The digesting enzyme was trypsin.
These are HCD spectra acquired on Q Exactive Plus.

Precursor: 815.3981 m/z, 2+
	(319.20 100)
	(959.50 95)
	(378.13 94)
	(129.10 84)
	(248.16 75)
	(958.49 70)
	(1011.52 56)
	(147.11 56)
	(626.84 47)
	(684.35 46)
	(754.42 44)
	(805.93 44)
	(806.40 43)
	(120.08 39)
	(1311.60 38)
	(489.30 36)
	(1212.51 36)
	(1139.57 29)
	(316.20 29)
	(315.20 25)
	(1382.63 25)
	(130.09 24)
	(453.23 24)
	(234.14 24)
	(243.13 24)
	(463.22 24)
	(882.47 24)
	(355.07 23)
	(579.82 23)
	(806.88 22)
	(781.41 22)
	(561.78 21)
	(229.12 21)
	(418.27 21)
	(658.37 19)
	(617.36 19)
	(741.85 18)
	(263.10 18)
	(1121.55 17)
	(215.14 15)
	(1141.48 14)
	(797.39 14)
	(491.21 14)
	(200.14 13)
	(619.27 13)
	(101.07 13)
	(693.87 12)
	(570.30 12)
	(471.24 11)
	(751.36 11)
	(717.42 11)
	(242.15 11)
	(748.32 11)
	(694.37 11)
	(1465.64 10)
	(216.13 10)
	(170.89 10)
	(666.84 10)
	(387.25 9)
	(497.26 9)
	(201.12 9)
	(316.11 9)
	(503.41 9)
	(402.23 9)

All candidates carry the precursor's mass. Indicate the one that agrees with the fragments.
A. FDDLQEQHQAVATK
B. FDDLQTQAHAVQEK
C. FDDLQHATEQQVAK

FDDLQEQHQAVATK, listed as A. Matched ions (b and y): 23 for A, 11 for B and 11 for C.

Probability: 0.99
Fragment matches: 101.07 [imm(Q)], 120.08 [imm(F)], 129.10 [y(1)-H2O], 130.09 [y(1)-NH3], 147.11 [y(1)], 201.12 [internal DL-CO], 229.12 [internal DL], 242.15 [internal LQ], 248.16 [y(2)], 263.10 [b(2)], 319.20 [y(3)], 378.13 [b(3)], 418.27 [y(4)], 463.22 [a(4)], 489.30 [y(5)], 491.21 [b(4)], 497.26 [y(9)-H2O²⁺], 561.78 [y(10)-NH3²⁺], 570.30 [y(10)²⁺], 617.36 [y(6)], 619.27 [b(5)], 626.84 [y(11)²⁺], 684.35 [y(12)²⁺], 741.85 [y(13)²⁺], 748.32 [b(6)], 754.42 [y(7)], 806.40 [precursor-H2O²⁺], 806.88 [precursor-NH3²⁺], 882.47 [y(8)], 1011.52 [y(9)], 1121.55 [y(10)-H2O], 1139.57 [y(10)], 1141.48 [b(9)], 1212.51 [b(10)], 1311.60 [b(11)], 1382.63 [b(12)]